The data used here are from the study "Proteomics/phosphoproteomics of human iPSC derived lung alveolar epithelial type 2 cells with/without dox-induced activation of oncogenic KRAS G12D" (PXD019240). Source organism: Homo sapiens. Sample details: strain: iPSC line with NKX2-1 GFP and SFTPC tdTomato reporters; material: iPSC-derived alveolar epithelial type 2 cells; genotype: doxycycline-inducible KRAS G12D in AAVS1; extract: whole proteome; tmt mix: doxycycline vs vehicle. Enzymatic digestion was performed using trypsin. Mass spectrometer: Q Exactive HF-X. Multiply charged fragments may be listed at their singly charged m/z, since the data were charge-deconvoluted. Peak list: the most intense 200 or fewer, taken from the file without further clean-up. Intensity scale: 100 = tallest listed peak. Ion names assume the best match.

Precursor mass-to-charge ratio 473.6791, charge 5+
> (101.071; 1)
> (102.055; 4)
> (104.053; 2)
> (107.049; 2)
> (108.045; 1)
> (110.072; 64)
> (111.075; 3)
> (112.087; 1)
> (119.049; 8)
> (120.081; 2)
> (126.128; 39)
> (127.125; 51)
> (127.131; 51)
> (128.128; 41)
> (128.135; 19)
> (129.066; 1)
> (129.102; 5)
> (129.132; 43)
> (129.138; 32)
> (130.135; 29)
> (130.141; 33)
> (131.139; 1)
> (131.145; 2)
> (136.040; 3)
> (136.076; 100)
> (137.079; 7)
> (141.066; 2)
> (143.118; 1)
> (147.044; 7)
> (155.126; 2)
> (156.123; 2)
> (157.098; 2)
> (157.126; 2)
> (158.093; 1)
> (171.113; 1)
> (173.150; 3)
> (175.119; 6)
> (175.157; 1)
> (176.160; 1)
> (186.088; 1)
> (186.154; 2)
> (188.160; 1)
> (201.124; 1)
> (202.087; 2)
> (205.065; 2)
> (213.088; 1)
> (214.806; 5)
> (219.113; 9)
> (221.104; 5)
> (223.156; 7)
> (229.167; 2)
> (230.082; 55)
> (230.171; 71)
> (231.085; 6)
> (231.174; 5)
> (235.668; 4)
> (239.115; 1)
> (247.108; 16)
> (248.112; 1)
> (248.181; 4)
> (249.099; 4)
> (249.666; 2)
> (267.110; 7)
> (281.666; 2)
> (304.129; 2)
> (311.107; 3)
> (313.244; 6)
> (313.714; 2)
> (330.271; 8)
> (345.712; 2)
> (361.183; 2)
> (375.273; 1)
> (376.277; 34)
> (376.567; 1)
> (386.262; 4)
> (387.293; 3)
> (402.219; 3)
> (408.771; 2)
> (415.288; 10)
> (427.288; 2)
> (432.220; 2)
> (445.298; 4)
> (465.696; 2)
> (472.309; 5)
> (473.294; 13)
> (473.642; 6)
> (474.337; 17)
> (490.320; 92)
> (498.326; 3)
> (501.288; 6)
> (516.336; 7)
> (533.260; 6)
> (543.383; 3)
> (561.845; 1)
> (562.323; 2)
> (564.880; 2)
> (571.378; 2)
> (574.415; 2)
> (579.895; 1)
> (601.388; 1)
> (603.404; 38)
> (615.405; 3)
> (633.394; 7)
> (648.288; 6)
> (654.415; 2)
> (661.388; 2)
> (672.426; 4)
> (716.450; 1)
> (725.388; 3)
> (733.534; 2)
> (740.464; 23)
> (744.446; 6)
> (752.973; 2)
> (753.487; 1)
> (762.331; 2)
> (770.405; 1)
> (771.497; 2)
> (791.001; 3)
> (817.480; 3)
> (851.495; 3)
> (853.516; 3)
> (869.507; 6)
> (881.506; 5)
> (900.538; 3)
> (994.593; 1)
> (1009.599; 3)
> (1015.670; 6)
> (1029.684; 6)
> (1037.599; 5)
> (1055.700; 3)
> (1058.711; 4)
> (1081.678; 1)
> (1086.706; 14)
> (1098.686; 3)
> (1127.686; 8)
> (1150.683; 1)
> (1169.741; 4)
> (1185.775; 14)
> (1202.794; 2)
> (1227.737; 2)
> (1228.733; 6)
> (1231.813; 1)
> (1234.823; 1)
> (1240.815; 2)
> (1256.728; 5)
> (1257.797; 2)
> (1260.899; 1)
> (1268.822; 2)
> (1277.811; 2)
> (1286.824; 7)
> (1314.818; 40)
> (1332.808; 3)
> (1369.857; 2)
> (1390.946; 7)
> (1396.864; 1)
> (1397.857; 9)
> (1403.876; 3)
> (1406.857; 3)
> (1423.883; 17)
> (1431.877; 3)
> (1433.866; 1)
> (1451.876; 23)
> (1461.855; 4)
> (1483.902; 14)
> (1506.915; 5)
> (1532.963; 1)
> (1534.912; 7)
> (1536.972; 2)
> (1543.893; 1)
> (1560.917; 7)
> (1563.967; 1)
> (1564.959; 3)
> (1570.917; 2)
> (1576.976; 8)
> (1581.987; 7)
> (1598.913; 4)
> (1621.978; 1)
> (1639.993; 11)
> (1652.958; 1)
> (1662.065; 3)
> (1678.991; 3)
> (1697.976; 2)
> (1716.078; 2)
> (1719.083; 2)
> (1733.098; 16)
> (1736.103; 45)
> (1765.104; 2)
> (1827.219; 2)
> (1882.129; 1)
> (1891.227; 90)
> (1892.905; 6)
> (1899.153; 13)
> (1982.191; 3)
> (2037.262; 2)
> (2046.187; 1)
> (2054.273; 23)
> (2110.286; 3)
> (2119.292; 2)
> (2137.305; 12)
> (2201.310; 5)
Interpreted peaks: 136.076 (Y immonium); 490.320 (y2); 230.171 (tag ion); 110.072 (H immonium); 127.131 (tag reporter); 127.125 (tag reporter); 129.132 (tag reporter); 128.128 (tag reporter); 126.128 (tag reporter); 603.404 (y3); 376.277 (y1); 130.141 (tag reporter); 129.138 (tag reporter); 130.135 (tag reporter); 740.464 (y4); 2054.273 (y13); 128.135 (tag reporter); 247.108 (b2-CH4SO); 1483.902 (y9); 2137.305 (y14-CH4SO); 1639.993 (y11); 516.336 (internal-SK[TMT6plex]A); 137.079 (Y immonium iso1); 1560.917 (b11-CH4SO); 869.507 (y5); 231.174 (tag ion iso1); 472.309 (y2-H2O); 2201.310 (y14); 102.055 (E immonium); 1564.959 (y10-H2O); 615.405 (internal-VSK[TMT6plex]A); 311.107 (b2); 1431.877 (b10-CH4SO); 498.326 (internal-SK[TMT6plex]A-H2O); 1332.808 (b9-CH4SO); 817.480 (b6-CH4SO); 851.495 (y5-H2O); 725.388 (b4); 111.075 (H immonium iso1); 571.378 (internal-GK[TMT6plex]GV); 562.323 (internal-M[Oxidation]GK[TMT6plex]); 1697.976 (b12-CH4SO); 104.053 (M immonium); 661.388 (b4-CH4SO); 304.129 (b3-CH4SO); 2037.262 (y13-NH3); 131.145 (tag reporter); 131.139 (tag reporter); 601.388 (internal-K[TMT6plex]GVS); 1621.978 (y11-H2O); 248.112 (b2-CH4SO iso1); 1396.864 (y8)
Possible sequences:
#1 YM[Oxidation]GK[TMT6plex]GVSK[TMT6plex]AVEHINK[TMT6plex] (prob. 99%)
Elemental formula: C97[13C]12H181N24[15N]3O28S; Theoretical neutral mass: 2363.3604 Da; Share of listed intensity explained: 54%; Bond coverage: 10 of 14; From protein: Alpha-enolase (ENO1, P06733); Location: 57-71; Protein's organism: Homo sapiens; Stretches of unproven order: G3-K4, G5-V6, K8-V10